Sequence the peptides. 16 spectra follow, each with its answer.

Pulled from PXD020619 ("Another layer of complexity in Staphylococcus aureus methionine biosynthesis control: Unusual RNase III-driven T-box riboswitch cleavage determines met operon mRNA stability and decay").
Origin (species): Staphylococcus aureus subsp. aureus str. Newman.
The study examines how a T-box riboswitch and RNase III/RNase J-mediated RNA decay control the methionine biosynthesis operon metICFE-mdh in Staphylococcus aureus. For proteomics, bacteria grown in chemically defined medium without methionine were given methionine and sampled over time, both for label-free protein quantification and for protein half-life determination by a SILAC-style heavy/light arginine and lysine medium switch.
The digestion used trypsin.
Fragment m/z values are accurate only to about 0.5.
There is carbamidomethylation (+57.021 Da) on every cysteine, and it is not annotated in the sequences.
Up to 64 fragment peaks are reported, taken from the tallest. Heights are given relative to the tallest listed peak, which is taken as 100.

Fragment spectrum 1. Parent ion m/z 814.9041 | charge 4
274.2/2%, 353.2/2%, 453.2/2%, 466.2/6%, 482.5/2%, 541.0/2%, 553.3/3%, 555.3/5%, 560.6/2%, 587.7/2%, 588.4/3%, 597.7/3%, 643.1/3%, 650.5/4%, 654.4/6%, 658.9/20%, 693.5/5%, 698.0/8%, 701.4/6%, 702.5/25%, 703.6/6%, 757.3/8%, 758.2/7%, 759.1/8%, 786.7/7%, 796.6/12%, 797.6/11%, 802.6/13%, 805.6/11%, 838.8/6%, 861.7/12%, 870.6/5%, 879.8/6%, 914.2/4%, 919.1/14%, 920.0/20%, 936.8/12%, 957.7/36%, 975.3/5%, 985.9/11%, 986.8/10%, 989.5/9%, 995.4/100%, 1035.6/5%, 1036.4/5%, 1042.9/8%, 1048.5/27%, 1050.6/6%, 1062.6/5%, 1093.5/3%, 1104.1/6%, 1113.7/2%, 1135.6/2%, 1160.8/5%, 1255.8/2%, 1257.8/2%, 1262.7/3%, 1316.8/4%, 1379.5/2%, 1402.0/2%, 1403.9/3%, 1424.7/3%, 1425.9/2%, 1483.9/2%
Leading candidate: ICLLNEGHIEQIDTPEGFKNNPQSEFVK
Conf.: 99%
Other possibilities: none in contention
Elemental formula: C143H222N38O47S | Calculated monoisotopic mass: 3255.5870 Da | Precursor error: +0.1 ppm | Bond coverage: 13 of 27 | Source protein: Carnitine transport ATP-binding protein OpuCA (NWMN_0690, A0A0H3K7J7)
Fragment matches: 1062.6 [y9]; 698.0 [y12 2+]; 861.7 [y15 2+]; 919.1 [y16 2+]; 693.5 [y18 3+]; 1104.1 [y19 2+]; 1160.8 [y20 2+]; 1257.8 [y22 2+]; 920.0 [y24 3+]; 957.7 [y25 3+]; 995.4 [y26 3+]; 1048.5 [y27 3+]; 274.2 [b2]; 1050.6 [b9]; 654.4 [b11 2+]; 989.5 [y26-H2O 3+ or y26-NH3 3+]; 1042.9 [y27-H2O 3+ or y27-NH3 3+]

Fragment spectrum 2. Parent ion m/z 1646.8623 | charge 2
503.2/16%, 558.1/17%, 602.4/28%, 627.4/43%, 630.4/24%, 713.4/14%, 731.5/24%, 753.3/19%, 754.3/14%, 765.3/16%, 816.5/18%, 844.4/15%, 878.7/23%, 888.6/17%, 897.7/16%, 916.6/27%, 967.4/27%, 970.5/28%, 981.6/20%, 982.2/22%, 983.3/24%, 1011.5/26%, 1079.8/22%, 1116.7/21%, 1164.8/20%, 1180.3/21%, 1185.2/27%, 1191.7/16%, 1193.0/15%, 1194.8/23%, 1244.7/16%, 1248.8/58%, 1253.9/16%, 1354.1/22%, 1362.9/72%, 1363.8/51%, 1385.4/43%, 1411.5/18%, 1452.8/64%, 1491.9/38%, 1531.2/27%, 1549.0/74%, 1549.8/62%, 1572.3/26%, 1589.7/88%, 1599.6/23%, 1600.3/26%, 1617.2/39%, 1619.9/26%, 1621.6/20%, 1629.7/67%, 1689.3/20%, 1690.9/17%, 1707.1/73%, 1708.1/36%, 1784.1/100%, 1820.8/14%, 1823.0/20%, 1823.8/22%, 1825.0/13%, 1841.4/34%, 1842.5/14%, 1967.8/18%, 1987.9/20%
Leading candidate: DLSGVSQTQISLPFISAGENGPLHLEVNLTR
Conf.: 99%
Other possibilities: none in contention
Elemental formula: C144H234N40O48 | Calculated monoisotopic mass: 3291.7099 Da | Precursor error: +0.0 ppm | Bond coverage: 17 of 30 | Source protein: Chaperone protein DnaK (dnaK, A6QHC3)
Fragment matches: 503.2 [y4]; 602.4 [y5]; 731.5 [y6]; 844.4 [y7]; 981.6 [y8]; 1191.7 [y10]; 1248.8 [y11]; 1362.9 [y12]; 1491.9 [y13]; 1549.0 [y14]; 1619.9 [y15]; 1707.1 [y16]; 1411.5 [y26 2+]; 1589.7 [y30 2+]; 916.6 [b9]; 1116.7 [b11]; 1452.8 [b28 2+]; 713.4 [y6-H2O]; 1011.5 [b10-H2O]; 1784.1 [b18-H2O]; 888.6 [a9]; 1363.8 [y12 M+1]; 1708.1 [y16 M+1]

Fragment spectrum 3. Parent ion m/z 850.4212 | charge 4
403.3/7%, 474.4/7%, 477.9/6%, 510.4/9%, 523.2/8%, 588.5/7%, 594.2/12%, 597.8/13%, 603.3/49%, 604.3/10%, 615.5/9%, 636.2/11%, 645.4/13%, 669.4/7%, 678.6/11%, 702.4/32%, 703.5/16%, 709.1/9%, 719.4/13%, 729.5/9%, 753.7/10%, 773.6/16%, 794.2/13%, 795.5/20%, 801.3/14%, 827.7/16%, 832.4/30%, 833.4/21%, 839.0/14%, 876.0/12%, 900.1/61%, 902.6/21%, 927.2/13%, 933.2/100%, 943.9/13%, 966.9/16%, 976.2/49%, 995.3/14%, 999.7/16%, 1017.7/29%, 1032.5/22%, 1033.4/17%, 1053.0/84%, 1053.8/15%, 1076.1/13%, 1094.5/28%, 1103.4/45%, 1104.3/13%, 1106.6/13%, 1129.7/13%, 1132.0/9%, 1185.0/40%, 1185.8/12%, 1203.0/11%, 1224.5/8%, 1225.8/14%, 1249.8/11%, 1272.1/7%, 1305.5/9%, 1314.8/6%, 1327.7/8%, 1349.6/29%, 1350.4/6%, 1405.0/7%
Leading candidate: EALETYKDDIIFSIGHTVATYEEAVEAVER
Conf.: 90%
Other possibilities: none in contention
Elemental formula: C151H232N36O53 | Calculated monoisotopic mass: 3397.6565 Da | Precursor error: -0.3 ppm | Bond coverage: 10 of 29 | Source protein: N-acetylglucosamine-6-phosphate deacetylase (nagA, A0A0H3K7G5)
Fragment matches: 403.3 [y3]; 474.4 [y4]; 603.3 [y5]; 702.4 [y6]; 773.6 [y7]; 902.6 [y8]; 597.8 [y10 2+]; 678.6 [b18 3+]; 1053.0 [b19 2+]; 1103.4 [b20 2+]; 1185.0 [b21 2+]; 900.1 [b24 3+]; 933.2 [b25 3+]; 976.2 [b26 3+]; 1349.6 [b24 2+ or y12-NH3]; 604.3 [y5 M+1]; 703.5 [y6 M+1]

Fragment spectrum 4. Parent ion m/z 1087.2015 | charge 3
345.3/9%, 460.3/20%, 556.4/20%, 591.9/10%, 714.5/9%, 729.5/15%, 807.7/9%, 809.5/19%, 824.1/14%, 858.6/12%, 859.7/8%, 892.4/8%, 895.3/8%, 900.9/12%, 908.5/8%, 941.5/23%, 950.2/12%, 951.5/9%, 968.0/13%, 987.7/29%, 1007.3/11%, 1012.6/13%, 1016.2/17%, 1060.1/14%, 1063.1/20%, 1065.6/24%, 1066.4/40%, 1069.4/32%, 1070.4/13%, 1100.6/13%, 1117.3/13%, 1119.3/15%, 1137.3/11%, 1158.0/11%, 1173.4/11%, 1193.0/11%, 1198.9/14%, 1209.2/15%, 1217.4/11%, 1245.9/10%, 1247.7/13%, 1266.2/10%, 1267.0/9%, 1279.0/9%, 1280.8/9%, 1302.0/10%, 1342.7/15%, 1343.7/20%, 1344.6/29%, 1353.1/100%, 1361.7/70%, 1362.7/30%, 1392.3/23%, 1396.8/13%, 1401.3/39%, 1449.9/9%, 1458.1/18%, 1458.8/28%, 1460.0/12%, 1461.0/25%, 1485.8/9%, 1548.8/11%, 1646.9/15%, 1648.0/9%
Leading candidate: LKNAEPGVGFNAATNEWVNM(ox)LEEGIVDPTK
Conf.: 90%
Other possibilities: none in contention
Elemental formula: C143H223N37O48S | Calculated monoisotopic mass: 3258.5867 Da | Precursor error: -1.2 ppm | Bond coverage: 12 of 29 | Source protein: Chaperonin GroEL (groEL, A6QIM7)
Fragment matches: 345.3 [y3]; 460.3 [y4]; 729.5 [y7]; 858.6 [y8]; 987.7 [y9]; 1100.6 [y10]; 1247.7 [y11]; 1361.7 [y12]; 1461.0 [y13]; 1646.9 [y14]; 824.1 [y14 2+]; 1353.1 [y25 2+]; 556.4 [b5]; 809.5 [b8]; 807.7 [b16 2+]; 900.9 [b17 2+]; 950.2 [b18 2+]; 1007.3 [b19 2+]; 1137.3 [b21 2+]; 1266.2 [b23 2+]; 859.7 [y8 M+1]; 1362.7 [y12 M+1]; 1648.0 [y14 M+1]

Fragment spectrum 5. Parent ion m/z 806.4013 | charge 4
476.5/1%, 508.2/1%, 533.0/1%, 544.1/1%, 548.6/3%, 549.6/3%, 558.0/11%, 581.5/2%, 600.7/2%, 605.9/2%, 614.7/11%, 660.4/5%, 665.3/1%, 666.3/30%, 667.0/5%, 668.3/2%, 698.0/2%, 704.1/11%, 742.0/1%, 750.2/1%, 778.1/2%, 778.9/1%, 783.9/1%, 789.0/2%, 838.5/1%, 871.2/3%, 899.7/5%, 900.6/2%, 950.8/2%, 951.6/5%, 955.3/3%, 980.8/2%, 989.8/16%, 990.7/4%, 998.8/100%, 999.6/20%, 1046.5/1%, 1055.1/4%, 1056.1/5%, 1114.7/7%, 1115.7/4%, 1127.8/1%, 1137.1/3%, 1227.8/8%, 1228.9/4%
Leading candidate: IVSHSVQEAYLPTGEGCLSVDDNVAGLVHR
Conf.: 90%
Other possibilities: none in contention
Elemental formula: C138H220N40O47S | Calculated monoisotopic mass: 3221.5775 Da | Precursor error: -0.4 ppm | Bond coverage: 6 of 29
Fragment matches: 548.6 [y10 2+]; 871.2 [y16 2+]; 899.7 [y17 2+]; 998.8 [y19 2+]; 666.3 [y19 3+]; 1055.1 [y20 2+]; 704.1 [y20 3+]; 951.6 [b9]; 1114.7 [b10]; 558.0 [b10 2+]; 614.7 [b11 2+]; 989.8 [y19-H2O 2+]; 1115.7 [b10 M+1]

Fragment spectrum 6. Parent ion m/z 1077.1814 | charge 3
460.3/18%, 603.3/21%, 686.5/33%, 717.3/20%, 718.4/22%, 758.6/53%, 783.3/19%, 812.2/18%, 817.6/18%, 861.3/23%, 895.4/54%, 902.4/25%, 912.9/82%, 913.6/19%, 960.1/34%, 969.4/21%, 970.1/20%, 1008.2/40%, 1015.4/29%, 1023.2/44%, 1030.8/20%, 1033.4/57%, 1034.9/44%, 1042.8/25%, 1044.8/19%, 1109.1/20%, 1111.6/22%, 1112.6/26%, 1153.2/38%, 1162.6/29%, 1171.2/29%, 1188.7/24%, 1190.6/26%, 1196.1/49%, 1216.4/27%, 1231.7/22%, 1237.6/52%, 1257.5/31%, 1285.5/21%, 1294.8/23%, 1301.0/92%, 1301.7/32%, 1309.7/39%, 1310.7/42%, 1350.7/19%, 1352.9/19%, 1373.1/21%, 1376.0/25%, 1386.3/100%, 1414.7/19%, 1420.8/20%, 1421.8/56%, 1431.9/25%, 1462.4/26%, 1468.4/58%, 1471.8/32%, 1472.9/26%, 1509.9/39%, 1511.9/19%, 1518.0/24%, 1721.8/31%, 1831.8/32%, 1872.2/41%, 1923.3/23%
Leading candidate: GGTTQAGLDTLSQYDLVSIFEDCLNAAVDR
Conf.: 90%
Other possibilities: none in contention
Elemental formula: C137H217N37O51S | Calculated monoisotopic mass: 3228.5245 Da | Precursor error: -0.7 ppm | Bond coverage: 9 of 29 | Source protein: Pyrroline-5-carboxylate reductase (proC, Q99TZ0)
Fragment matches: 460.3 [y4]; 758.6 [y7]; 1033.4 [y9]; 1162.6 [y10]; 1309.7 [y11]; 1509.9 [y13]; 1721.8 [y15]; 686.5 [b8]; 902.4 [b10]; 1034.9 [b20 2+]; 783.3 [b9-H2O]; 861.3 [b17 2+ or y15 2+]

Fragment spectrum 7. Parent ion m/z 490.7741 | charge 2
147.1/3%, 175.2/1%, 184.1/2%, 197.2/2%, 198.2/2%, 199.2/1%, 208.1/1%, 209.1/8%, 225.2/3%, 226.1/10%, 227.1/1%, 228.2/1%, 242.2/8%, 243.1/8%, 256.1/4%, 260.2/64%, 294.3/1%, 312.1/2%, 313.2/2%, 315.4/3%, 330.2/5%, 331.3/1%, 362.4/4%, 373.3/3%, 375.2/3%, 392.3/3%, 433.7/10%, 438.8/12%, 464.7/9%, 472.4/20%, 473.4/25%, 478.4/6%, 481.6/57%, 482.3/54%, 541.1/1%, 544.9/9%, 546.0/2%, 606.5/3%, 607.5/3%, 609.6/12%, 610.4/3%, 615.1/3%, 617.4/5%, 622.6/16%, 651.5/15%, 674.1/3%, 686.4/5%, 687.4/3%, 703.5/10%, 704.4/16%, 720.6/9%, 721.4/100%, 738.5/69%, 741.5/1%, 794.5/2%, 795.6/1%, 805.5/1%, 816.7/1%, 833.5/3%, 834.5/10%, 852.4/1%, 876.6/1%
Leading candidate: NKSYIDIK
Conf.: 98%
Other possibilities: none in contention
Elemental formula: C44H73N11O14 | Calculated monoisotopic mass: 979.5338 Da | Precursor error: -0.2 ppm | Bond coverage: 6 of 7 | Source protein: Alkaline shock response membrane anchor protein AmaP (NWMN_2088, A0A0H3K9V4)
Fragment matches: 147.1 [y1]; 260.2 [y2]; 375.2 [y3]; 651.5 [y5]; 738.5 [y6]; 433.7 [y7 2+]; 243.1 [b2]; 330.2 [b3]; 606.5 [b5]; 721.4 [b6]; 834.5 [b7]; 242.2 [y2-H2O]; 225.2 [b2-H2O]; 226.1 [b2-NH3]; 312.1 [b3-H2O]; 703.5 [b6-H2O]; 704.4 [b6-NH3]; 481.6 [p-H2O 2+]

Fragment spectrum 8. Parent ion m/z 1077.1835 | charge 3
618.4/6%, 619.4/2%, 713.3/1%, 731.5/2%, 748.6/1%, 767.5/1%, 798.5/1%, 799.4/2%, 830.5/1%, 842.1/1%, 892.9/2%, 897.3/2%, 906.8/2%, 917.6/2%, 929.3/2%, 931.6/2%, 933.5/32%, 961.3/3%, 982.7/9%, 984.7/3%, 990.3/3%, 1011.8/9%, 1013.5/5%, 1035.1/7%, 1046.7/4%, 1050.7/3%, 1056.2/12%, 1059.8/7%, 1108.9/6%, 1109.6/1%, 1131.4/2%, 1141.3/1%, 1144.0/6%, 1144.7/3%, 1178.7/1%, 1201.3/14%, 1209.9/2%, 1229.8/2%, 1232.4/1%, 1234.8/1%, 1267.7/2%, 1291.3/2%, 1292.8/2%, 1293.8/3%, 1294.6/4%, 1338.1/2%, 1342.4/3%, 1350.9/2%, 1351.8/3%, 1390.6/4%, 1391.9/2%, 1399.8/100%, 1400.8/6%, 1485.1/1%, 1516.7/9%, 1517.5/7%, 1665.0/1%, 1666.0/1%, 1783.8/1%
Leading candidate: VVSM(ox)PNWNAFEQQSEEYKESVIPSSVTK
Conf.: 90%
Other possibilities: none in contention
Elemental formula: C142H217N35O49S | Calculated monoisotopic mass: 3228.5285 Da | Precursor error: +0.0 ppm | Bond coverage: 8 of 27 | Source protein: Transketolase (tkt, P66962)
Fragment matches: 618.4 [y6]; 731.5 [y7]; 1046.7 [y10]; 1144.0 [y20 2+]; 1293.8 [y22 2+]; 1350.9 [y23 2+]; 933.5 [y24 3+]; 1516.7 [y26 2+]; 619.4 [y6 M+1]

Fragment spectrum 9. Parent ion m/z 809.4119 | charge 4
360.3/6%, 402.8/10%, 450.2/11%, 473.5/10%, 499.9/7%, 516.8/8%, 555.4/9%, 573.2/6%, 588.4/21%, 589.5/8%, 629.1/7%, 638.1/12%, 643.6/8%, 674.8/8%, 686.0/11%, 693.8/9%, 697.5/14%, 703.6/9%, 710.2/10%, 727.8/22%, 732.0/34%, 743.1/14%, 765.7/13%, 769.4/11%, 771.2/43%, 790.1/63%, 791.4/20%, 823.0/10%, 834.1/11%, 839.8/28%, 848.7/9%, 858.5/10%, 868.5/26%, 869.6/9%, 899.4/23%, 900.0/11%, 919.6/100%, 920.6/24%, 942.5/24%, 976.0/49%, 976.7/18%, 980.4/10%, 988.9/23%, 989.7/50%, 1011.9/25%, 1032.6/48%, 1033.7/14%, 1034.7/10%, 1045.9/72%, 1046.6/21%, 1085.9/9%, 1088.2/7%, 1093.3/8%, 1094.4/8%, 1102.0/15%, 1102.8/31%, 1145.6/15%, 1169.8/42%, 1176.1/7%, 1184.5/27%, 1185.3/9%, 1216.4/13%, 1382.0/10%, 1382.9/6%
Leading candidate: YFTKNDVPTFAICHGPQILIDTDDLKGR
Conf.: 99%
Other possibilities: none in contention
Elemental formula: C145H224N38O44S | Calculated monoisotopic mass: 3233.6179 Da | Precursor error: +0.2 ppm | Bond coverage: 13 of 27 | Source protein: Uncharacterized protein SAV1875 (SAV1875, P0A0K0)
Fragment matches: 360.3 [y3]; 473.5 [y4]; 588.4 [y5]; 402.8 [y7 2+]; 1032.6 [y9]; 516.8 [y9 2+]; 1145.6 [y10]; 573.2 [y10 2+]; 771.2 [y14 2+]; 839.8 [y15 2+]; 1011.9 [y18 2+]; 674.8 [y18 3+]; 1184.5 [y21 2+]; 790.1 [y21 3+]; 823.0 [y22 3+]; 899.4 [y24 3+]; 769.4 [b6]; 868.5 [b7]; 988.9 [b17 2+]; 1045.9 [b18 2+]; 1102.0 [b19 2+]; 1216.4 [b21 2+]; 1382.0 [b24 2+]; 1093.3 [b19-H2O 2+]; 919.6 [y16 2+ or y8]; 976.0 [y17 2+ or y26 3+]; 589.5 [y5 M+1]; 869.6 [b7 M+1]; 1033.7 [y9 M+1]

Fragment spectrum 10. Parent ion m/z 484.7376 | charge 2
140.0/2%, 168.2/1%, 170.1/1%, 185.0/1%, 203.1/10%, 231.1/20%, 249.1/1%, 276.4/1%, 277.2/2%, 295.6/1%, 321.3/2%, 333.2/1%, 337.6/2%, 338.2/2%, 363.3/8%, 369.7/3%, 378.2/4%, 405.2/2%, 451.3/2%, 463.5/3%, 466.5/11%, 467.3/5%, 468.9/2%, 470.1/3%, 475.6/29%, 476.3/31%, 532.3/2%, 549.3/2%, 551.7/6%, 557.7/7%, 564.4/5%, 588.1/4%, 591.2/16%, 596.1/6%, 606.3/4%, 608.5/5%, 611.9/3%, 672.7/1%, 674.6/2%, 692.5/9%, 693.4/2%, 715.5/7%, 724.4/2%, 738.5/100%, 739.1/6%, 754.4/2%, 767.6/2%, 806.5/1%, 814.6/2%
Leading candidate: TEFDLSTR
Conf.: 99%
Other possibilities: none in contention
Elemental formula: C41H65N11O16 | Calculated monoisotopic mass: 967.4611 Da | Precursor error: -0.4 ppm | Bond coverage: 4 of 7 | Source protein: GTP cyclohydrolase FolE2 (folE2, A6QEL9)
Fragment matches: 363.3 [y3]; 476.3 [y4]; 591.2 [y5]; 738.5 [y6]; 369.7 [y6 2+]; 231.1 [b2]; 378.2 [b3]; 606.3 [b5]; 203.1 [a2]; 475.6 [p-H2O 2+]

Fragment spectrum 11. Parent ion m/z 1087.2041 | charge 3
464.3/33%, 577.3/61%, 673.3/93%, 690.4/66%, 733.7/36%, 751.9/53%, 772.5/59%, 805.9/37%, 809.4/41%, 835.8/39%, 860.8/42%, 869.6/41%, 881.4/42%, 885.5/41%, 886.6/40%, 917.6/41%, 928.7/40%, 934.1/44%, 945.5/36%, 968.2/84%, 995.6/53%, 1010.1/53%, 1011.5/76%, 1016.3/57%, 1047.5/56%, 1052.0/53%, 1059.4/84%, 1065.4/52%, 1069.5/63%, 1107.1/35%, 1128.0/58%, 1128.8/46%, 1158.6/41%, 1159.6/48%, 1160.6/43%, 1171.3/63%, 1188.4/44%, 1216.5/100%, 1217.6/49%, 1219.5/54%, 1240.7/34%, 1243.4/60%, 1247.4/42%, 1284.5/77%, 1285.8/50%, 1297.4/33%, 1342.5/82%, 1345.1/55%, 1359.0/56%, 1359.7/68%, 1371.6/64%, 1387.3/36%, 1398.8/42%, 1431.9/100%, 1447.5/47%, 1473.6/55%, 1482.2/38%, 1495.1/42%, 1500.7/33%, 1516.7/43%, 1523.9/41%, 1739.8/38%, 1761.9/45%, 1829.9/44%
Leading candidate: GLSATIEEFVYAAEYIASQGNQNIILCER
Conf.: 90%
Other possibilities: none in contention
Elemental formula: C143H223N37O48S | Calculated monoisotopic mass: 3258.5867 Da | Precursor error: +1.2 ppm | Bond coverage: 9 of 28 | Source protein: DAHP synthetase-chorismate mutase (NWMN_1630, A0A0H3K927)
Fragment matches: 464.3 [y3]; 577.3 [y4]; 690.4 [y5]; 917.6 [y7]; 1159.6 [y9]; 1216.5 [y10]; 1431.9 [y12]; 1107.1 [y19 2+]; 1359.0 [y23 2+]; 1047.5 [b10]; 1285.8 [b24 2+]; 1342.5 [b25 2+]; 1398.8 [b26 2+]; 1160.6 [y9 M+1]; 1217.6 [y10 M+1]

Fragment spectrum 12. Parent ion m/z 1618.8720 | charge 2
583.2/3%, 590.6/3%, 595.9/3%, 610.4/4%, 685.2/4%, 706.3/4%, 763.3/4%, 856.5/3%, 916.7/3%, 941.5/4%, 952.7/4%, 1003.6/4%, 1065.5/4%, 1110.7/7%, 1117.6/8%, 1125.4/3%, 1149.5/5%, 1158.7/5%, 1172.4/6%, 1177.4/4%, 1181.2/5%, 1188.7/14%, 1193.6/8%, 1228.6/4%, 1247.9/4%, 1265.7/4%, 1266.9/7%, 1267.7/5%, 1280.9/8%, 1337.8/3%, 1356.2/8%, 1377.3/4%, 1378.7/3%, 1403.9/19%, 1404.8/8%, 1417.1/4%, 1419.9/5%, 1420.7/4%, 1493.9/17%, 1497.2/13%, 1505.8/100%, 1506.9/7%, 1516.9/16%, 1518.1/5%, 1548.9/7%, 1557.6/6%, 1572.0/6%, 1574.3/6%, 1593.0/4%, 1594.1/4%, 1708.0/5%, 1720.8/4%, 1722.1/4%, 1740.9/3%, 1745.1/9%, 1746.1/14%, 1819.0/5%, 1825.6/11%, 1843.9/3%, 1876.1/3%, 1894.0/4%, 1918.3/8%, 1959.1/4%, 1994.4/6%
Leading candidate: NIPGVQVTTAQGLNVLDITNADSLVITEAAAK
Conf.: 90%
Other possibilities: none in contention
Elemental formula: C140H238N38O49 | Calculated monoisotopic mass: 3235.7300 Da | Precursor error: -0.2 ppm | Bond coverage: 7 of 31 | Source protein: Large ribosomal subunit protein uL4 (rplD, A6QJ91)
Fragment matches: 590.6 [y6]; 1117.6 [y11]; 1188.7 [y12]; 1403.9 [y14]; 1516.9 [y15]; 1745.1 [y17]; 1505.8 [y30 2+]; 1149.5 [b12-NH3]; 1918.3 [b19-NH3]; 1404.8 [y14 M+1]; 1518.1 [y15 M+1]

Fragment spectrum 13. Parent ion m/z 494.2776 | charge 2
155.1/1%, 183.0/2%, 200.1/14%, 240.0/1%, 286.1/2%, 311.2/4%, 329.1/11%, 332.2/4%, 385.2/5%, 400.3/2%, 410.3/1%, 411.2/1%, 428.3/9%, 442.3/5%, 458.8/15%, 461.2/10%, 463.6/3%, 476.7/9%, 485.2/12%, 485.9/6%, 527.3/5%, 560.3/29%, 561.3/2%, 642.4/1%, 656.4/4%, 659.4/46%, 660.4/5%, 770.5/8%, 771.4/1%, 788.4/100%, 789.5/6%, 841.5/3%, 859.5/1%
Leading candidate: AKEVVENAK
Conf.: 99%
Other possibilities: none in contention
Elemental formula: C42H74N12O15 | Calculated monoisotopic mass: 986.5397 Da | Precursor error: +1.0 ppm | Bond coverage: 8 of 8 | Source protein: UPF0337 protein SAV1625 (SAV1625, Q99TM4)
Fragment matches: 332.2 [y3]; 461.2 [y4]; 560.3 [y5]; 659.4 [y6]; 788.4 [y7]; 458.8 [y8 2+]; 200.1 [b2]; 329.1 [b3]; 428.3 [b4]; 527.3 [b5]; 656.4 [b6]; 770.5 [b7]; 841.5 [b8]; 311.2 [b3-H2O]; 485.2 [p-H2O 2+]; 561.3 [y5 M+1]; 660.4 [y6 M+1]; 789.5 [y7 M+1]

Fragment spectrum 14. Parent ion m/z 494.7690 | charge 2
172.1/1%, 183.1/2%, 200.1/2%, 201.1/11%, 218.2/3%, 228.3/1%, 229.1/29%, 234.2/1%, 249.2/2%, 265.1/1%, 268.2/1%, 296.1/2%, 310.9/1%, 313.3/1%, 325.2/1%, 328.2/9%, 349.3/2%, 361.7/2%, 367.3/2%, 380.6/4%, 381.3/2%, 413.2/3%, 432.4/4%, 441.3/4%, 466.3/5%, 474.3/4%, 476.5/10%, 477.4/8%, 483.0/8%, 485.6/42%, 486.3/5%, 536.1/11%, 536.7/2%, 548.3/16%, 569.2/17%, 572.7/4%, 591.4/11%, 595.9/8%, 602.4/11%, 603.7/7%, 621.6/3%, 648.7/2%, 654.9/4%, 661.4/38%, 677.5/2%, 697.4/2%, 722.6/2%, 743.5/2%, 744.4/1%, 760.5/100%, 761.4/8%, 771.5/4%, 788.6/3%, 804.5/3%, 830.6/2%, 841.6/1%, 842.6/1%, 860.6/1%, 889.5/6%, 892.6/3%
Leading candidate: VEVINTDAK
Conf.: 99%
Other possibilities: none in contention
Elemental formula: C42H73N11O16 | Calculated monoisotopic mass: 987.5237 Da | Precursor error: -0.2 ppm | Bond coverage: 5 of 8 | Source protein: Uncharacterized protein (NWMN_1323, A0A0H3K8I5)
Fragment matches: 218.2 [y2]; 548.3 [y5]; 661.4 [y6]; 760.5 [y7]; 889.5 [y8]; 229.1 [b2]; 328.2 [b3]; 441.3 [b4]; 771.5 [b7]; 201.1 [a2 or y2-NH3]; 485.6 [p-H2O 2+]; 761.4 [y7 M+1]

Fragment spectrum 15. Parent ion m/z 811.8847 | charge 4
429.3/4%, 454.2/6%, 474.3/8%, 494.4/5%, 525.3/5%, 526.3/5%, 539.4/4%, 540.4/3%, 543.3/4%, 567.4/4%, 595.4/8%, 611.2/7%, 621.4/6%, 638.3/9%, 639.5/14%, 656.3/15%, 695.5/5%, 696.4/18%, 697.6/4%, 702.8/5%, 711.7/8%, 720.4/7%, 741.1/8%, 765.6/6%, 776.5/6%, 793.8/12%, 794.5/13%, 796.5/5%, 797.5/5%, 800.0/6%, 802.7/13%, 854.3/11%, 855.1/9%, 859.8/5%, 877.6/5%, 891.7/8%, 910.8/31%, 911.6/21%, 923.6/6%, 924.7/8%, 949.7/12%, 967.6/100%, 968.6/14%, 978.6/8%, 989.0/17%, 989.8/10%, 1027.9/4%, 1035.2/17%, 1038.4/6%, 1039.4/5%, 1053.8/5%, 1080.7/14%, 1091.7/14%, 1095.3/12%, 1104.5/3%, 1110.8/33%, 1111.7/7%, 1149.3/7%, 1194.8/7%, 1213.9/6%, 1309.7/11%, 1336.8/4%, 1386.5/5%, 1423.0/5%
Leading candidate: DTDRDNFLTAEEAKEYGLIDEVM(ox)VPETK
Conf.: 90%
Other possibilities: none in contention
Elemental formula: C139H218N34O53S | Calculated monoisotopic mass: 3243.5129 Da | Precursor error: -1.0 ppm | Bond coverage: 8 of 27 | Source protein: ATP-dependent Clp protease proteolytic subunit (clpP, A6QF76)
Fragment matches: 474.3 [y4]; 720.4 [y6]; 656.3 [y17 3+]; 794.5 [y21 3+]; 978.6 [b17 2+]; 1035.2 [b18 2+]; 1091.7 [b19 2+]; 1336.8 [b23 2+]; 924.7 [b24 3+]; 910.8 [y16-H2O 2+]

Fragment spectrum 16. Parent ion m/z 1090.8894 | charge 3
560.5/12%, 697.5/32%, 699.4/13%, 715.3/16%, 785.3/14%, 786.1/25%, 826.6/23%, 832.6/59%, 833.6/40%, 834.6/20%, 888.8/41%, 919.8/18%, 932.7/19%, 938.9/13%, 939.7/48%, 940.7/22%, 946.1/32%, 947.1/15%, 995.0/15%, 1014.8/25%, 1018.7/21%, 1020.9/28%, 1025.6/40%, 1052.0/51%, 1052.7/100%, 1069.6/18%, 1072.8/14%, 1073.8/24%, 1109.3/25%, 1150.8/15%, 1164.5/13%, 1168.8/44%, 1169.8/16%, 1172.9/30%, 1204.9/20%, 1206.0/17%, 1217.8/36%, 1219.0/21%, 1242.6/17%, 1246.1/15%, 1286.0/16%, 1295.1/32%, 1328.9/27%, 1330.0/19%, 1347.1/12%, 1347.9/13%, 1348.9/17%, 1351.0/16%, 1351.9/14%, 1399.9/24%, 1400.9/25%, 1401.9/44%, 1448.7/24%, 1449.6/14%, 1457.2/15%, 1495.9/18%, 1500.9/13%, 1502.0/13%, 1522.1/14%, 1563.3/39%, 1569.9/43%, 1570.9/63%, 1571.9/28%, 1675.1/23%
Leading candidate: VIEQTINEKLPDDFQTAEFLLEHGQLDK
Conf.: 99%
Other possibilities: none in contention
Elemental formula: C146H228N36O49 | Calculated monoisotopic mass: 3269.6456 Da | Precursor error: +0.2 ppm | Bond coverage: 15 of 27 | Source protein: Acetyl-coenzyme A carboxylase carboxyl transferase subunit beta (accD, A6QHN5)
Fragment matches: 560.5 [y5]; 697.5 [y6]; 826.6 [y7]; 939.7 [y8]; 1052.7 [y9]; 1328.9 [y11]; 1399.9 [y12]; 1500.9 [y13]; 888.8 [y15 2+]; 946.1 [y16 2+]; 1052.0 [y18 2+]; 1172.9 [y20 2+]; 1351.0 [y23 2+]; 1168.8 [b10]; 1495.9 [b13]; 1448.7 [b25 2+]; 1563.3 [b27 2+]; 1150.8 [b10-H2O]; 940.7 [y8 M+1]; 1169.8 [b10 M+1]; 1330.0 [y11 M+1]; 1502.0 [y13 M+1]